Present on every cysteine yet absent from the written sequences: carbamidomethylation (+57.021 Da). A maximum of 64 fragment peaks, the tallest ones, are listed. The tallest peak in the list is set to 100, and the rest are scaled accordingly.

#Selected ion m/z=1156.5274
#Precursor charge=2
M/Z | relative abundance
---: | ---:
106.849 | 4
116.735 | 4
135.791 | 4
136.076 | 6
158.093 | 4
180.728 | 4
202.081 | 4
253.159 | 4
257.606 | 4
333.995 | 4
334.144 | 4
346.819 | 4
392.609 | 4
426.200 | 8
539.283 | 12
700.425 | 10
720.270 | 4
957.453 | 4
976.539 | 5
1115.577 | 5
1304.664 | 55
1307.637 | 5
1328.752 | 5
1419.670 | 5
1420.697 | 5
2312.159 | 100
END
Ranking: {"NATGEFGSEDPCAFEAVELIR": "60%", "another sequence or form": "40%"}
Neutral mass: 2311.040 Da
Marked peaks:
ion	m/z
y6	700.425
y8	976.539
y11	1304.664
y12	1419.670
a2	158.093

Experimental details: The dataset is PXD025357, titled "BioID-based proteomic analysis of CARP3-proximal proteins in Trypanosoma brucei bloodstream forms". The specimen is from Trypanosoma brucei. Sample details: material: cells; time: bloodstream form. The proteins underwent trypsin digestion. The measurements were made on Q Exactive. Processing: isotope clusters collapsed and converted to charge 1; other peaks left as measured.